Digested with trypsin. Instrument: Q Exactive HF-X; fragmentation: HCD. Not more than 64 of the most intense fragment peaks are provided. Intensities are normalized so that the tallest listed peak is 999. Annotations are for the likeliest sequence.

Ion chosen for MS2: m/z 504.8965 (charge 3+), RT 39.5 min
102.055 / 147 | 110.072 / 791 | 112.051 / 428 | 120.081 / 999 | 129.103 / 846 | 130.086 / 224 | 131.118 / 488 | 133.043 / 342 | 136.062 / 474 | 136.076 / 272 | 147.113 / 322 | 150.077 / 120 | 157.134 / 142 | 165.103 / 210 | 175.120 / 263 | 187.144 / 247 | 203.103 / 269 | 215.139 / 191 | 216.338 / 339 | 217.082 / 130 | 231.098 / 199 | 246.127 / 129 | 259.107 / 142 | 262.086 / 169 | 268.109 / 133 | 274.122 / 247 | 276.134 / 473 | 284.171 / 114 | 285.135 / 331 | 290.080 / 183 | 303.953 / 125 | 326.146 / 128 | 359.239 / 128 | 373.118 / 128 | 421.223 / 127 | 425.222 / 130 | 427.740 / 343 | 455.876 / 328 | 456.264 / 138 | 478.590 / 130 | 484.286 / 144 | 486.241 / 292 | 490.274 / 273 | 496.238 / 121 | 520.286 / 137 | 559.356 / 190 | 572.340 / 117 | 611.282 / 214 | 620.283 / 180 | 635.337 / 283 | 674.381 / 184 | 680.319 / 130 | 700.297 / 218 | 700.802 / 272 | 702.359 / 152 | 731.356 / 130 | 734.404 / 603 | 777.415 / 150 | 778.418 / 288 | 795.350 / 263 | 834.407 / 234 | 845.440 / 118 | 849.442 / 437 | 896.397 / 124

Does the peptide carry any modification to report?
Reportable modification: yes; carbamidomethylation on C2 and carbamidomethylation on C5.

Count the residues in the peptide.
Residues: 12.

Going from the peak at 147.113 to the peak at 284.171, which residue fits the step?
Subtraction gives 137.058, which matches the residue mass of histidine (H) (137.059).

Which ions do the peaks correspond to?
y1 +K: 147.113
y2 +H: 284.171
y4 +SL: 484.286
y7 +PMH: 849.442
y7++: 425.222
y10++ +ETC[Carbamidomethyl]: 620.283
y11++ +C[Carbamidomethyl]: 700.297
b2 +LC[Carbamidomethyl]: 274.122
y1-H2O: 129.103
y1-NH3: 130.086
y8-H2O++: 496.238
y10-H2O++: 611.282
a2: 246.127
imm(E): 102.055
imm(H): 110.072
imm(C(cam)): 133.043
y11++ iso1: 700.802

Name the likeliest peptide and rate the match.
LC[Carbamidomethyl]ETC[Carbamidomethyl]PMHSLHK
Estimated probability: 98%

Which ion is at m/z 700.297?
At m/z 700.297 the ion is y11++, which denotes the last 11 residues (CETCPMHSLHK), charge 2+.

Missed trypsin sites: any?
Zero missed sites.